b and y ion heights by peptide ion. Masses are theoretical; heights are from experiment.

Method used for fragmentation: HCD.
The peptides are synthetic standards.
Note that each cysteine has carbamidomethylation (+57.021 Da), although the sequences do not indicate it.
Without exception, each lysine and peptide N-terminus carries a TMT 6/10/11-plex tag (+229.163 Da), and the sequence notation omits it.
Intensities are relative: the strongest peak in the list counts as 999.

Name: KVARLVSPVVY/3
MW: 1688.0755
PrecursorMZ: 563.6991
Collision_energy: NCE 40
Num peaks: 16
182.081 629 y1
281.150 210 y2
294.218 50 b1^2+
343.752 50 b2^2+
379.270 50 b3^2+
457.321 360 b4^2+
477.271 40 y4
513.863 190 b5^2+
563.397 290 b6^2+
587.428 30 b1
606.913 999 b7^2+
655.440 609 b8^2+
704.974 759 b9^2+
754.508 60 b10^2+
1125.787 20 b6
1212.819 20 b7

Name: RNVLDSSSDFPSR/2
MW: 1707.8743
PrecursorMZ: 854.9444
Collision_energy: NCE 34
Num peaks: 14
175.119 121 y1
359.204 103 y3
386.271 86 b1
500.314 17 b2
506.272 999 y4
602.312 172 b9^2+
675.846 34 b10^2+
712.467 34 b4
767.889 34 b12^2+
827.494 413 b5
882.395 310 y8
1203.617 327 b9
1323.618 34 y12
1350.685 17 b10

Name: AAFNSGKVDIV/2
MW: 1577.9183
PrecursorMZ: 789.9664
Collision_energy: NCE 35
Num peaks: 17
231.170 30 y2
301.207 150 b1
372.244 130 b2
519.313 80 b3
567.837 150 b7^2+
617.371 80 b8^2+
633.356 60 b4
674.885 999 b9^2+
720.388 30 b5
731.427 110 b10^2+
777.409 20 b6
802.524 10 y5
859.545 30 y6
946.577 40 y7
1060.620 30 y8
1207.688 30 y9
1278.725 40 y10

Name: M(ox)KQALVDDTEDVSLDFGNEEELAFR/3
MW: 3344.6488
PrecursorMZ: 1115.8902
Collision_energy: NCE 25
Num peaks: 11
630.873 250 b7^2+
688.386 500 b8^2+
860.945 749 b11^2+
910.479 999 b12^2+
953.995 250 b13^2+
1064.501 250 y9
1068.051 500 b15^2+
1141.585 250 b16^2+
1211.569 500 y10
1326.596 500 y11
1526.712 250 y13

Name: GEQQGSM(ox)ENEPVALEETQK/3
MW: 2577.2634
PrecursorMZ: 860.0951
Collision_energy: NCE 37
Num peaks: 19
376.276 909 y1
416.234 300 b2
504.334 659 y2
544.293 480 b3
605.382 999 y3
622.358 70 y9^2+
672.351 669 b4
729.373 490 b5
734.425 689 y4
816.405 539 b6
863.467 859 y5
963.440 220 b7
976.551 460 y6
1047.588 470 y7
1092.483 210 b8
1146.657 80 y8
1206.526 100 b9
1243.710 310 y9
1335.568 310 b10

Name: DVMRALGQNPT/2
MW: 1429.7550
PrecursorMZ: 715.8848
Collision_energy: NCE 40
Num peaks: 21
120.066 10 y1
217.118 999 y2
331.161 60 y3
345.197 480 b1
401.726 40 b5^2+
444.266 350 b2
458.268 40 b6^2+
486.779 90 b7^2+
550.808 190 b8^2+
575.306 180 b3
607.829 230 b9^2+
656.356 40 b10^2+
731.407 50 b4
802.444 20 b5
856.464 20 y8
915.528 20 b6
972.550 80 b7
987.504 30 y9
1086.572 120 y10
1100.608 60 b8
1214.651 100 b9